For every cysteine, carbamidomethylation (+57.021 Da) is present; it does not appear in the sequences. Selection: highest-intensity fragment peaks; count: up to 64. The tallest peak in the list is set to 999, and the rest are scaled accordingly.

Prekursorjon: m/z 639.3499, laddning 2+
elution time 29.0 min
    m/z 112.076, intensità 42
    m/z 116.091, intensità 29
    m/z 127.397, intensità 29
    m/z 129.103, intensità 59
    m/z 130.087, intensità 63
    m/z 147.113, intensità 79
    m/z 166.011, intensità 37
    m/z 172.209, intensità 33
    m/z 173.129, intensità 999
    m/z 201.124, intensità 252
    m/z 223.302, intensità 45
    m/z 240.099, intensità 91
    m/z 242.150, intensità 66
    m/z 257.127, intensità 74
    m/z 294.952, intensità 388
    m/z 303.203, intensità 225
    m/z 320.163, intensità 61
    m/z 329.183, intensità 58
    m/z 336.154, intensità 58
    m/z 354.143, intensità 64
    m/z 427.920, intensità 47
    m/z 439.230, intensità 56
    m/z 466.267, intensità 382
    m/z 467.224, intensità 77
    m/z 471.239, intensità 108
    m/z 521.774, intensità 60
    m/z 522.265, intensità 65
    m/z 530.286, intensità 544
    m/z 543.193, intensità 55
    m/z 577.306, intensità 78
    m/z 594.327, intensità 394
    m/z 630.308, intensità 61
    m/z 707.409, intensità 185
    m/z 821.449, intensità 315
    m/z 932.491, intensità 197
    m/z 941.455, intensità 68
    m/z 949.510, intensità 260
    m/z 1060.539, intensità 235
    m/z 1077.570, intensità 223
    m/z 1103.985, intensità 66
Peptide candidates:
#1 SIQQNIQYKR | fairly confident
Modifications: none
Monoisotopic mass: 1276.6888 Da
Error: -2.8 ppm
Source protein: Nuclear receptor subfamily 1 group D member 1 (NR1D1, P20393)
Organism: Homo sapiens
Observed mass: 1276.685 Da
Order not fixed by the main ion series: S1-I2, Y8-R10
Fragment ions:
    m/z 112.076, intensità 42 <?>
    m/z 116.091, intensità 29 <?>
    m/z 127.397, intensità 29 <?>
    m/z 129.103, intensità 59 <?>
    m/z 130.087, intensità 63 <?>
    m/z 147.113, intensità 79 <?>
    m/z 166.011, intensità 37 <?>
    m/z 172.209, intensità 33 <?>
    m/z 173.129, intensità 999 <a2+>
    m/z 201.124, intensità 252 <b2+>
    m/z 223.302, intensità 45 <?>
    m/z 240.099, intensità 91 <?>
    m/z 242.150, intensità 66 <?>
    m/z 257.127, intensità 74 <?>
    m/z 294.952, intensità 388 <?>
    m/z 303.203, intensità 225 <?>
    m/z 320.163, intensità 61 <?>
    m/z 329.183, intensità 58 <b3+>
    m/z 336.154, intensità 58 <?>
    m/z 354.143, intensità 64 <?>
    m/z 427.920, intensità 47 <?>
    m/z 439.230, intensità 56 <b4-H2O+>
    m/z 466.267, intensità 382 <y3+>
    m/z 467.224, intensità 77 <?>
    m/z 471.239, intensità 108 <?>
    m/z 521.774, intensità 60 <?>
    m/z 522.265, intensità 65 <?>
    m/z 530.286, intensità 544 <?>
    m/z 543.193, intensità 55 <?>
    m/z 577.306, intensità 78 <y4-NH3+>
    m/z 594.327, intensità 394 <y4+>
    m/z 630.308, intensità 61 <?>
    m/z 707.409, intensità 185 <y5+>
    m/z 821.449, intensità 315 <y6+>
    m/z 932.491, intensità 197 <y7-NH3+>
    m/z 941.455, intensità 68 <?>
    m/z 949.510, intensità 260 <y7+>
    m/z 1060.539, intensità 235 <y8-NH3+>
    m/z 1077.570, intensità 223 <y8+>
    m/z 1103.985, intensità 66 <?>

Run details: The sample is from Homo sapiens. Protein digestion was performed with trypsin. The data were collected using HCD fragmentation.